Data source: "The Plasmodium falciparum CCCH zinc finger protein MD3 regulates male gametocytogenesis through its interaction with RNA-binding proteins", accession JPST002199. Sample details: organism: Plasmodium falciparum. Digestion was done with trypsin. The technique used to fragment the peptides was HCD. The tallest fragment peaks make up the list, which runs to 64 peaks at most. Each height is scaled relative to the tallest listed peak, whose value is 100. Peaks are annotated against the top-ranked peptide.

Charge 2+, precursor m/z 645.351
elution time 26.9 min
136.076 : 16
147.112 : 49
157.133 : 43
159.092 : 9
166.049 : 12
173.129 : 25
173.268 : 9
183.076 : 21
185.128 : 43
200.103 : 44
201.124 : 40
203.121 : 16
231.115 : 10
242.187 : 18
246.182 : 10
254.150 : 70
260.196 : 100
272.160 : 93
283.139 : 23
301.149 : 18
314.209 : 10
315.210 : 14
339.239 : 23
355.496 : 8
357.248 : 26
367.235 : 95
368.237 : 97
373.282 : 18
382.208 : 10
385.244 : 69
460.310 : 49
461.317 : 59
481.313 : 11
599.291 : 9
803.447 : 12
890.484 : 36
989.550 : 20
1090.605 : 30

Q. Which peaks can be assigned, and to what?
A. y1+ = 147.112 | b2+ = 200.103 | y8+ = 890.484 | y10+ = 1090.605 | b3-H2O+ = 283.139 | b2-NH3+ = 183.076 | y9+ = 989.550 | b3+ = 301.149 | y7+ = 803.447 | y2+ = 246.182 | b4-H2O+ = 382.208

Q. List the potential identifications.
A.
1) AQTVSSIEVEVK (99%)

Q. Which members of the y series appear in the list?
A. y1, y2, y7, y8, y9 and y10.